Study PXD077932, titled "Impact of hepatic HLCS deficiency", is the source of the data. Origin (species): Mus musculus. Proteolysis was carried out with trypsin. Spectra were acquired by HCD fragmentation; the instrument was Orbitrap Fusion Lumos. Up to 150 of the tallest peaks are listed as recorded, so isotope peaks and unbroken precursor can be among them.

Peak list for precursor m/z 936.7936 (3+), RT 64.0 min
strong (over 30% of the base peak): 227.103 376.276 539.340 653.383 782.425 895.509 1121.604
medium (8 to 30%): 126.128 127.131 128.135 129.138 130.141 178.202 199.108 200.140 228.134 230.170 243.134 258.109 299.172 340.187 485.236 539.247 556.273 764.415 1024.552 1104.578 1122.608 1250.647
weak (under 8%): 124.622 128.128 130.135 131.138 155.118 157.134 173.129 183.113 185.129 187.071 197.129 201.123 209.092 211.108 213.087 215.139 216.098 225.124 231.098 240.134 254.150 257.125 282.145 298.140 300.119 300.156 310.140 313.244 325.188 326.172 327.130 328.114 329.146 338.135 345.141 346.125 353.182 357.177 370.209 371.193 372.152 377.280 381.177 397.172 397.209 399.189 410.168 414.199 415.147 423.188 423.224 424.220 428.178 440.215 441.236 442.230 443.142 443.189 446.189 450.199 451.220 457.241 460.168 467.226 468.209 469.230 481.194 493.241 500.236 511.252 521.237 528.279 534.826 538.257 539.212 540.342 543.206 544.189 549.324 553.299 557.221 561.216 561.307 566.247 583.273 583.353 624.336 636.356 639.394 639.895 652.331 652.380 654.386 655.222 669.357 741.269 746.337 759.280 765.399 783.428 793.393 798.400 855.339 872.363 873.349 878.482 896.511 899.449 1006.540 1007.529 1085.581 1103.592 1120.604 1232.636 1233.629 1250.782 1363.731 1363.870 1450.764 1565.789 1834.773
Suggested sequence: NLADAAIETNTEDSLEPELENYK[TMT6plex], confident
Chemical formula: C117[13C]4H191N28[15N]O47
Theoretical neutral mass: 2807.3552 Da
Explained intensity: 82%
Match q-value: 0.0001
Protein: von Willebrand factor A domain-containing protein 8 (Vwa8, Q8CC88)
Residues: 700-722
Peak labels: y1 376.276, y2 539.340, y3 653.383, y4 782.425, y5 895.509, y6 1024.552, y7 1121.604, y7^2+ 561.307, y8 1250.647, y9 1363.731, y10 1450.764, y11 1565.789, b2 228.134, b3 299.172, b4 414.199, b5 485.236, b6 556.273, b7 669.357, b8 798.400, b9 899.449, y3-17 636.356, y4-18 764.415, y4-17 765.399, y5-17 878.482, y6-18 1006.540, y6-17 1007.529, y7-18 1103.592, y7-17 1104.578, y8-18 1232.636, b2-17 211.108, b3-17 282.145, b4-17 397.172, b5-18 467.226, b5-17 468.209, b6-18 538.257, b6-17 539.247, b7-17 652.331, a2 200.140, a5 457.241, a6 528.279, LA-28 internal 157.134, SL-28 internal 173.129, SL-18 internal 183.113, LA internal 185.129, AD internal 187.071, EP-28 internal 199.108, SL internal 201.123, EP-18 internal 209.092, ET-18 internal 213.087, IE-28 internal 215.139, TN internal 216.098, IE-18 internal 225.124, EP internal 227.103, ET internal 231.098, IE internal 243.134, ADA internal 258.109, LAD internal 300.156, ETN-18 internal 327.130, TED-18 internal 328.114, ADAA internal 329.146, LEP internal 340.187, ETN internal 345.141, TED internal 346.125, LEN internal 357.177, LADA internal 371.193, ETNT internal 446.189, NTED internal 460.168, LEPE internal 469.230, PELEN internal 583.273, PELENY internal 746.337, whole tag 230.170, reporter ion 126.128, reporter ion 127.131, reporter ion 128.128, reporter ion 128.135, reporter ion 129.138, reporter ion 130.135, reporter ion 130.141, reporter ion 131.138, y1 isotope 377.280, y2 isotope 540.342, y3 isotope 654.386, y4 isotope 783.428, y5 isotope 896.511, y7 isotope 1122.608, y8-18 isotope 1233.629